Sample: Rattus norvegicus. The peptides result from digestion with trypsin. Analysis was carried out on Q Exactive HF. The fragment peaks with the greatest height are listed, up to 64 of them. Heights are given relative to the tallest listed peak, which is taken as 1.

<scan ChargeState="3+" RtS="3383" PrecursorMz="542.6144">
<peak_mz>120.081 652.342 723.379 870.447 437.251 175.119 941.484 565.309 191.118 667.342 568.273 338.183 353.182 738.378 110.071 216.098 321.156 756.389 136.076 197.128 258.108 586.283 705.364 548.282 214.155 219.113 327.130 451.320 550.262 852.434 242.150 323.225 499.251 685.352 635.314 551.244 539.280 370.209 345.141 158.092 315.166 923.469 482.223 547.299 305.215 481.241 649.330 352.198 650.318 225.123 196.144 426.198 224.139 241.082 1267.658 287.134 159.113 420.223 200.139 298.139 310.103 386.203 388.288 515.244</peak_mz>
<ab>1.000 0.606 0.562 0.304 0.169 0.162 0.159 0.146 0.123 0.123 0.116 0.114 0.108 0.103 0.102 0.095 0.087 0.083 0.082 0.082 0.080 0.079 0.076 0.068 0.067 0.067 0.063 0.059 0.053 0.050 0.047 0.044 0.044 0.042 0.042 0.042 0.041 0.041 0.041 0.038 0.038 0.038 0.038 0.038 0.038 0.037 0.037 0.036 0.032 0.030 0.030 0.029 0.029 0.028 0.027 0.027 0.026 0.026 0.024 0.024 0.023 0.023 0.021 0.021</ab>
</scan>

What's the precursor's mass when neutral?
1624.821 Da = 3 × (m/z − 1.00728).

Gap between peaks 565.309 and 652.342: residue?
The gap is 87.033, which matches serine (S), residue mass 87.032.

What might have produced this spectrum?
1. QIQESVAFASQVYR | very strong, 99%

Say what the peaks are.
120.081 -> imm F; 652.342 -> y5; 723.379 -> y6; 870.447 -> y7; 437.251 -> y3; 175.119 -> y1; 941.484 -> y8; 565.309 -> y4; 191.118 -> int AF-CO; 667.342 -> b6-H2O; 568.273 -> b5-H2O; 338.183 -> y2; 353.182 -> b3-NH3; 738.378 -> b7-H2O; 216.098 -> int SQ; 321.156 -> y2-NH3; 756.389 -> b7; 136.076 -> imm Y; 258.108 -> int QE; 586.283 -> b5; 705.364 -> y6-H2O; 548.282 -> y4-NH3; 214.155 -> a2; 219.113 -> int AF; 327.130 -> int QES-H2O; 852.434 -> y7-H2O; 242.150 -> b2; 499.251 -> b4; 685.352 -> b6; 635.314 -> y5-NH3; 370.209 -> b3; 345.141 -> int QES; 158.092 -> y1-NH3; 315.166 -> int SQV; 923.469 -> y8-H2O; 482.223 -> b4-NH3; 547.299 -> y4-H2O; 481.241 -> b4-H2O; 352.198 -> b3-H2O; 225.123 -> b2-NH3; 224.139 -> b2-H2O; 287.134 -> int ASQ; 420.223 -> y3-NH3; 386.203 -> int ASQV

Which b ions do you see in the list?
b2, b3, b4, b5, b6 and b7.

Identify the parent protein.
Ankyrin 2 (Ank2, F1M5N3), residues 1269 to 1282 (other genes whose proteins hold it: 1).